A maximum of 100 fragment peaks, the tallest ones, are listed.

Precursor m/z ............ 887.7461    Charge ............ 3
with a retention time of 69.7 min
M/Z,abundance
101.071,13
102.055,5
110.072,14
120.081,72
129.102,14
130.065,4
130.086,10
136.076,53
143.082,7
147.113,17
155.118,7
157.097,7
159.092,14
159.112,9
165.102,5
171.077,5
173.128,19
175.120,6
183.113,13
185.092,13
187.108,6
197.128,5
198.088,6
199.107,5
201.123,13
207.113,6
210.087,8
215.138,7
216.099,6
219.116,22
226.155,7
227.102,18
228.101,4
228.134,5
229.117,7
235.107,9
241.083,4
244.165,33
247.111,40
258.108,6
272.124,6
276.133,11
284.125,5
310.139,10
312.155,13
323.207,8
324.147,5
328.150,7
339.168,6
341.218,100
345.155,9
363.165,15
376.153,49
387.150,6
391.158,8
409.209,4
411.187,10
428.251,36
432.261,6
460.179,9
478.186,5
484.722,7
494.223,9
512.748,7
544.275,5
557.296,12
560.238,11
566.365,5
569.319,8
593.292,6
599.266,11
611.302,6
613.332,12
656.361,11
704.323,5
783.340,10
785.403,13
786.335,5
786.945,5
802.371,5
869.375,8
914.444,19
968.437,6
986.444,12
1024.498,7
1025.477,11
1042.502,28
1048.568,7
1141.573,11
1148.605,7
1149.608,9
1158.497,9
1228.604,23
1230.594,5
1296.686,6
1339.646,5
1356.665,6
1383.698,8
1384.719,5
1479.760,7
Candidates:
1) M(+15.99)VEPSPETVGDFQSVQEEVESPPK (prob. 99%)
Precursor mass error: +0.0 ppm | Explained intensity: 73% | Bonds covered: 18 of 23 | Protein match: Recombination repair protein 1 (Rrp1, P27864) | Species: Drosophila melanogaster | Neutral mass: 2660.216 Da
Interpreted peaks: 101.071 is immonium Q, 102.055 is immonium E, 120.081 is immonium F, 129.102 is y1-H2O, 130.086 is y1-NH3, 147.113 is y1, 157.097 is internal VG, 159.112 is internal SV-CO, 173.128 is internal TV-CO, 183.113 is b2-CH4SO, 185.092 is internal PS, 187.108 is internal SV, 198.088 is internal QS-H2O, 199.107 is internal EP-CO, 201.123 is internal TV, 216.099 is internal QS, 219.116 is a2, 226.155 is y2-H2O, 227.102 is internal EP, 228.134 is internal VQ, 229.117 is internal VE, 244.165 is y2, 247.111 is b2, 258.108 is internal QE, 272.124 is internal VGD, 276.133 is internal FQ, 310.139 is internal PET-H2O, 312.155 is b3-CH4SO, 323.207 is y3-H2O, 328.150 is internal PET, 341.218 is y3, 345.155 is internal FQS-H2O, 363.165 is internal FQS, 376.153 is b3, 387.150 is internal QEE, 391.158 is internal DFQ, 409.209 is b4-CH4SO, 411.187 is internal EPSP, 428.251 is y4, 512.748 is y9-H2O(2+), 557.296 is y5, 560.238 is b5, 593.292 is b6-CH4SO, 599.266 is internal PETVGD, 611.302 is internal PSPETV, 656.361 is y6, 785.403 is y7, 786.335 is b7, 869.375 is b8-H2O, 914.444 is y8, 968.437 is b9-H2O, 986.444 is b9, 1024.498 is y9-H2O, 1042.502 is y9, 1141.573 is y10, 1158.497 is b11, 1228.604 is y11, 1339.646 is y12-NH3, 1356.665 is y12

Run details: The sample originates from Drosophila melanogaster. The sample was digested using trypsin. Instrument: Q Exactive (fragmentation by HCD).